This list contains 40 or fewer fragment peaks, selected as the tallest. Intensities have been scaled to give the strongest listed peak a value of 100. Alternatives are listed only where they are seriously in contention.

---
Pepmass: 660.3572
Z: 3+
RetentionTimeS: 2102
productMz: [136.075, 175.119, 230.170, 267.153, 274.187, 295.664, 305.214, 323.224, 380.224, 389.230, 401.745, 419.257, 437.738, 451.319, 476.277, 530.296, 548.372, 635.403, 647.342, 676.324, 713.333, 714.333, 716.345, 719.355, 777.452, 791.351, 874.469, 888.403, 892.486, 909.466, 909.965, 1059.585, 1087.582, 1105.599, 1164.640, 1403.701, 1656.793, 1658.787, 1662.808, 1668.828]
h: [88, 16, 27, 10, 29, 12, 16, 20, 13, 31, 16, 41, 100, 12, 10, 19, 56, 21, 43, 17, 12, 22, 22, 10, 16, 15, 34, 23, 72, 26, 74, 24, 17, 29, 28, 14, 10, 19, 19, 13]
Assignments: 451.319 [y(1) +K[TMTpro]]; 548.372 [y(2) +P]; 635.403 [y(3) +S]; 892.486 [y(5) +PC[Carbamidomethyl]]; 1105.599 [y(7) +NV]; 419.257 [b(1) +[TMTpro]-N]; 380.224 [b(4)^2 +PSR]; 874.469 [b(5) +N[Deamidated]]; 437.738 [b(5)^2]; 1087.582 [b(7) +NV]; 716.345 [b(10)^2 +PC[Carbamidomethyl]S]; 1059.585 [a(7)]; 305.214 [tag ion]
Proposed sequence: [TMTpro]-NPSRN[Deamidated]NVPC[Carbamidomethyl]SPK[TMTpro]
How sure: 99%
Elemental formula: C71[13C]14H141N21[15N]4O26S; Calculated monoisotopic mass: 1978.0551 Da; Precursor mass error: -2.7 ppm; Bonds covered: 7 of 11; Observed mass: 1978.050 Da; Order taken from the database: P2-R4, N6-V7, P8-C9

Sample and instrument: The sample originates from Homo sapiens. The proteins underwent trypsin digestion. Peptides were fragmented with HCD and the spectra were recorded on Orbitrap Exploris 480.